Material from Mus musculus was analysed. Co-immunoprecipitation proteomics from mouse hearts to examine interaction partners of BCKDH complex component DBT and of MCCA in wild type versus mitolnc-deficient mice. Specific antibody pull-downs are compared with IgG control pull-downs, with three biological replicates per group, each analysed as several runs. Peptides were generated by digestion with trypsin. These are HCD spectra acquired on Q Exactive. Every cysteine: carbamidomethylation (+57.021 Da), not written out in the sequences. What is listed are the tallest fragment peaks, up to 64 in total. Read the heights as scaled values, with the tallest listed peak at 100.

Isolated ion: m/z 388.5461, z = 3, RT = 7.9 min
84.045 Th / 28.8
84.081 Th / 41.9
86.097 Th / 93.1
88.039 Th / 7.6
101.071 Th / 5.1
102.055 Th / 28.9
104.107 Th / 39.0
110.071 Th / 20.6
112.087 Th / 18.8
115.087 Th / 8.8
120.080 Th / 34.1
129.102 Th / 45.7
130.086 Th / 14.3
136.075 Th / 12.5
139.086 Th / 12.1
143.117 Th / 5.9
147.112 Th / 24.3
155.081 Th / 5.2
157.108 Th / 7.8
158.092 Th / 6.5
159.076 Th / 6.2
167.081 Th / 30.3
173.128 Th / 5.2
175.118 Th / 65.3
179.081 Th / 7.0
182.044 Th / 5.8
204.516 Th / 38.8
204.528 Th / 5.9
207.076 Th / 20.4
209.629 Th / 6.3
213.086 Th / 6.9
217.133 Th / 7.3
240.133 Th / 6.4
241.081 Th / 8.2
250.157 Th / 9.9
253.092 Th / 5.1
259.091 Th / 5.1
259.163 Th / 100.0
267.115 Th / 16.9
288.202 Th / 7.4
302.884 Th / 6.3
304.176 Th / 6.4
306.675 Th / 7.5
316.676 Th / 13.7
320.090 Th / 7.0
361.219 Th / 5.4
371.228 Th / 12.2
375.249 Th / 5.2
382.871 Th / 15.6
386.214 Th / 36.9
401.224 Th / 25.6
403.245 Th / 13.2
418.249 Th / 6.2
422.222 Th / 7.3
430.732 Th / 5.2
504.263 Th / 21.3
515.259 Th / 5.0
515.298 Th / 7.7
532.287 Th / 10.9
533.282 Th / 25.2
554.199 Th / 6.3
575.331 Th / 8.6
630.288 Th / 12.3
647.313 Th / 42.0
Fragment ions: 84.045: E-H2O immonium, 88.039: D immonium, 102.055: E immonium, 112.087: R-NH3 immonium, 120.080: F immonium, 157.108: y1-H2O, 158.092: y1-NH3, 175.118: y1, 209.629: y3 2+, 250.157: y4-H2O 2+, 259.163: y4 2+, 304.176: b2, 316.676: y5 2+, 375.249: a3, 382.871: precursor-NH3 3+, 386.214: b3-NH3, 401.224: y3-NH3, 403.245: b3, 418.249: y3, 422.222: y7-NH3 2+, 430.732: y7 2+, 504.263: y8 2+, 515.259: b4-NH3, 532.287: b4, 630.288: b5-NH3, 647.313: b5
Plausible peptides:
- RFVEDVSRR	very high
Elemental formula: C49H82N18O15
Theoretical neutral mass: 1162.6207 Da
Mass error: -3.6 ppm
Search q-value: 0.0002
Protein: Collagen alpha-2(VI) chain (Col6a2, Q02788)
Protein's organism: Mus musculus
Residues the ladder does not order: S7-R8